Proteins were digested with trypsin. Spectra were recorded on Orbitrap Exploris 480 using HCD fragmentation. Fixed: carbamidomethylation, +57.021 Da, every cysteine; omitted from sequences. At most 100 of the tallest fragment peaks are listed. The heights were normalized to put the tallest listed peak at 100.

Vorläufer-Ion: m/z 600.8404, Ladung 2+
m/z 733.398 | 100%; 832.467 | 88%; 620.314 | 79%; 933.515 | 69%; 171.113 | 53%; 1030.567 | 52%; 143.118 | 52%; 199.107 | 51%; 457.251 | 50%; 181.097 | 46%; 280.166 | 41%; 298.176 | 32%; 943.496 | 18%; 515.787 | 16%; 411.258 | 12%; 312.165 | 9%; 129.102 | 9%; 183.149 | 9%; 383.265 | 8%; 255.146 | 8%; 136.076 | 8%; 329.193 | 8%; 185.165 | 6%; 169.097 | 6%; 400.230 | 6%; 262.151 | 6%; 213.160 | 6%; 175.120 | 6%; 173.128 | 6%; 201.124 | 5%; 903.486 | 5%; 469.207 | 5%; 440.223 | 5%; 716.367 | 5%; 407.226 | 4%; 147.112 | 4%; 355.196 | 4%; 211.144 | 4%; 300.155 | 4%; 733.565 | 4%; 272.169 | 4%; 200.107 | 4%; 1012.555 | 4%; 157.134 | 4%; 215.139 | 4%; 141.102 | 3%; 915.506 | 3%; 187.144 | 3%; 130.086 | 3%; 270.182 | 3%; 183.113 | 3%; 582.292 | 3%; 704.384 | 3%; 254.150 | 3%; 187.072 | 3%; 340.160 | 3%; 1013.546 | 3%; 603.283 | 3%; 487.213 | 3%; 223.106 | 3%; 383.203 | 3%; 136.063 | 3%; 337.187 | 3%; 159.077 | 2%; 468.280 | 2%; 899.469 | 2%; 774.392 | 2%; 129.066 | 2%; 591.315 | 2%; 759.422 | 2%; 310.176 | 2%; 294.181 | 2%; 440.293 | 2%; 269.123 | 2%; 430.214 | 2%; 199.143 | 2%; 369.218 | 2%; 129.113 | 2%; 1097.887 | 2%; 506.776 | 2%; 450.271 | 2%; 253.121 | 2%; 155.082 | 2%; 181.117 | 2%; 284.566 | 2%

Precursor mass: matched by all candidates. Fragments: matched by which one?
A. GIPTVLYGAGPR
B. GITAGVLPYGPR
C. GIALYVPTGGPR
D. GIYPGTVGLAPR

Select A (GIPTVLYGAGPR). Ion matches (b and y): 13 for A, 6 for B, 6 for C and 5 for D.

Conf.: confident, 99%
Peak labels: 129.066 = internal GA, 129.113 = imm(R), 136.076 = imm(Y), 143.118 = a(2)+, 155.082 = internal GP, 171.113 = b(2)+, 173.128 = internal TV-CO, 175.120 = y(1)+, 181.097 = internal PT-H2O, 183.113 = internal TV-H2O, 183.149 = internal IP-CO, 185.165 = internal VL-CO, 199.107 = internal PT, 201.124 = internal TV, 211.144 = internal IP, 213.160 = internal VL, 255.146 = y(2)-NH3+, 272.169 = y(2)+, 280.166 = internal PTV-H2O, 298.176 = internal PTV, 312.165 = y(3)-NH3+, 329.193 = y(3)+, 383.203 = y(4)-NH3+, 400.230 = y(4)+, 411.258 = internal IPTV, 440.223 = y(5)-NH3+, 450.271 = b(5)-H2O+, 457.251 = y(5)+, 468.280 = b(5)+, 515.787 = y(10)++, 603.283 = y(6)-NH3+, 620.314 = y(6)+, 716.367 = y(7)-NH3+, 733.398 = y(7)+, 832.467 = y(8)+, 915.506 = y(9)-H2O+, 933.515 = y(9)+, 1012.555 = y(10)-H2O+, 1013.546 = y(10)-NH3+, 1030.567 = y(10)+